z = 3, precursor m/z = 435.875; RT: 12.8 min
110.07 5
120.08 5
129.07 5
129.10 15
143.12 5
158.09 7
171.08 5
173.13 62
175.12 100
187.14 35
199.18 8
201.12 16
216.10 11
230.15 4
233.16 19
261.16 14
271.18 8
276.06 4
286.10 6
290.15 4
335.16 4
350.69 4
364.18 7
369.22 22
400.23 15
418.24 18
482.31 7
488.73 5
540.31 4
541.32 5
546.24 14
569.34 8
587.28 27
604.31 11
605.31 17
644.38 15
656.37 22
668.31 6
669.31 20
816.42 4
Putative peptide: TIDC[Carbamidomethyl]TKPAEDR, high
Chemical formula: C52H88N16O21S
Backbone bonds with an ion: 6 of 10
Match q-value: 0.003
Protein's organism: Phaffia rhodozyma
Neutral mass: 1304.603 Da
Cleavage: one end was not made by the enzyme
Labelled peaks: 158.09 = y1-NH3, 175.12 = y1, 187.14 = a2, 290.15 = y2, 488.73 = y8++, 546.24 = y9++, 587.28 = y5, 816.42 = y7

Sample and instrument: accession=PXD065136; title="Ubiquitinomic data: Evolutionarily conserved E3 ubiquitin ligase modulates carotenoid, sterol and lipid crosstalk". Biological source: Phaffia rhodozyma. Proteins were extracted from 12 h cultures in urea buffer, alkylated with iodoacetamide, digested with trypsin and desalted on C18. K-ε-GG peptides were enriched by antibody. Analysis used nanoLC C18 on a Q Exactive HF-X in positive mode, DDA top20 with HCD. Sample details: strain: CBS 6938; material: cells; time: 12 h culture; extract: K-ε-GG ubiquitin remnant peptide enrichment. The proteins were cleaved with trypsin. The instrument was Q Exactive HF-X, and the fragmentation method was HCD.